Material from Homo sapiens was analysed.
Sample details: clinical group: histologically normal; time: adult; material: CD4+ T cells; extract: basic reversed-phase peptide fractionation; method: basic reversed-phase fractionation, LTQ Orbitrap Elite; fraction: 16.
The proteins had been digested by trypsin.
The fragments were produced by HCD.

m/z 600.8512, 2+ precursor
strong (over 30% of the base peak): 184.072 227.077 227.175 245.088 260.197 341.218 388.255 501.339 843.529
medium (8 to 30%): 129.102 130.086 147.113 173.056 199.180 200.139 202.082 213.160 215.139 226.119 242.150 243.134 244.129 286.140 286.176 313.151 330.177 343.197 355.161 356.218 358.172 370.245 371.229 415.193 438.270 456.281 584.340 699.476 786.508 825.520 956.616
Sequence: [Carbamyl]-SNLGSVVLQLK
Confidence: 99%
Modified residues: carbamylation on the N-terminus
Formula: C52H93N15O17
Monoisotopic mass: 1199.6874 Da
Precursor mass error: +0.4 ppm
Bonds covered: 8 of 10
Organism: Homo sapiens
Neutral mass: 1199.688 Da
Peak identities: 129.102 -> y1-H2O | 130.086 -> y1-NH3 | 147.113 -> y1 | 213.160 -> internal-VL | 226.119 -> internal-GSV-H2O | 227.077 -> b2-H2O | 242.150 -> internal-LQ | 244.129 -> internal-GSV | 245.088 -> b2 | 260.197 -> y2 | 286.176 -> internal-SVV | 330.177 -> a3 | 341.218 -> internal-VLQ | 343.197 -> internal-GSVV | 358.172 -> b3 | 370.245 -> y3-H2O | 371.229 -> y3-NH3 | 388.255 -> y3 | 415.193 -> b4 | 501.339 -> y4 | 699.476 -> y6 | 786.508 -> y7 | 825.520 -> y8-H2O | 843.529 -> y8 | 956.616 -> y9